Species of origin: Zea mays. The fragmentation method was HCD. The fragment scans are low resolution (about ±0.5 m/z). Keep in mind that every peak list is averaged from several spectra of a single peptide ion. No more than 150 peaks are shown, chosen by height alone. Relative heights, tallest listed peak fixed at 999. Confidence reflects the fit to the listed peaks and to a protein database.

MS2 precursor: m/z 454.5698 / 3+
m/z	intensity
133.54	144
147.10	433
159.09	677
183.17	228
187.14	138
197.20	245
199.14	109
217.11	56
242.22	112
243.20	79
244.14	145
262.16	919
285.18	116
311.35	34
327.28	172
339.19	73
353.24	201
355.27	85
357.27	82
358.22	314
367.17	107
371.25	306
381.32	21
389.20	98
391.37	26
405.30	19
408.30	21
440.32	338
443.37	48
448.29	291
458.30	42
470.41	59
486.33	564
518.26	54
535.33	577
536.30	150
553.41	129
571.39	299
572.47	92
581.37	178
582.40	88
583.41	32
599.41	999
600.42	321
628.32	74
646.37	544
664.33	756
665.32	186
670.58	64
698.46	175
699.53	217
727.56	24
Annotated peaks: y1 +K (147.10) | y2 +D (262.16) | y3 +W (448.29) | y4 +S (535.33) | y5 +E (664.33) | b2 +KL (242.22) | b3 +E (371.25) | b4 +D (486.33) | b5 +L (599.41) | b6 +V (698.46) | y4-NH3 (518.26) | b3-H2O (353.24) | b5-H2O (581.37) | Imm-W (159.09) | y4 13C (536.30) | b5-H2O 13C (582.40) | b5 13C (600.42) | y5 13C (665.32)
Suggested sequence: KLEDLVESWDK
Estimated confidence: 0.99
Alternatives: nothing close
PTMs: none
Elemental formula: C61H96N14O21
Share of listed intensity explained: 62%
Cleavages seen: 9 of 10